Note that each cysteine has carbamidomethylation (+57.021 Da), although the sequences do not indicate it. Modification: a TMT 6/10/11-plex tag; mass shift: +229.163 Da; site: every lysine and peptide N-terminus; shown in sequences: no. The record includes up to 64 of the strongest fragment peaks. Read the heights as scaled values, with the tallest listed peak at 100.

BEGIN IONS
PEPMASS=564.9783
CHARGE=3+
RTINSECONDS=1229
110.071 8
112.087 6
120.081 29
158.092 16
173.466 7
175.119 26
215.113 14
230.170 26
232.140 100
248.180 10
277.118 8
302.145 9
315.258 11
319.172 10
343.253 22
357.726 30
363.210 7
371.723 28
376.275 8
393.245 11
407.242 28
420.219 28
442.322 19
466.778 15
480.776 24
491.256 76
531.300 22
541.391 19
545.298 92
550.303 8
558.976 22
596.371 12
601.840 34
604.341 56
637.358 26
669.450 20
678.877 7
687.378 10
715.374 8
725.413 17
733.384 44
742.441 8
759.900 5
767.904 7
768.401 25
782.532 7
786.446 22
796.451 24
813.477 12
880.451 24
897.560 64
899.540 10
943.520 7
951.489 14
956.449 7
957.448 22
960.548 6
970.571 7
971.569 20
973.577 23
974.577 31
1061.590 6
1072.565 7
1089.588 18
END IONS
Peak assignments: 112.09 imm(R-NH3), 120.08 imm(F), 158.09 y1-NH3, 175.12 y1, 215.11 y2-NH3, 230.17 whole tag, 232.14 y2, 277.12 int(FE), 302.15 y3-NH3, 319.17 y3, 363.21 b4-NH3++, 371.72 b4++, 407.24 b5++, 420.22 y4, 480.78 b6++, 491.26 y5, 545.30 b7++, 558.98 precursor-H2O+++, 596.37 b3-NH3, 601.84 b8++, 604.34 y6, 637.36 b9++, 678.88 b10-H2O++, 715.37 y7-H2O, 725.41 b4-NH3, 733.38 y7, 742.44 b4, 796.45 b5-NH3, 813.48 b5, 880.45 y8, 943.52 b6-NH3, 951.49 y9, 960.55 b6, 1061.59 a7, 1072.57 b7-NH3, 1089.59 b7
Possible peptides:
#1 RINEAFEIATSGR, 0.99
Molecular formula: C70[13C]4H122N21[15N]O23
Calculated monoisotopic mass: 1691.9158 Da
Intensity explained: 65%
Bonds covered: 9 of 12
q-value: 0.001
Protein match: Acetolactate synthase (CTHT_0031330, G0S4K5)
Protein positions: 232-244
Organism: Chaetomium thermophilum
Neutral mass: 1691.913 Da

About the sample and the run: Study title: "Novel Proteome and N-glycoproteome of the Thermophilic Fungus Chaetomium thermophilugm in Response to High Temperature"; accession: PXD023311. This sample is of Thermochaetoides thermophila origin. enzyme=trypsin. Acquired on Q Exactive Plus with HCD.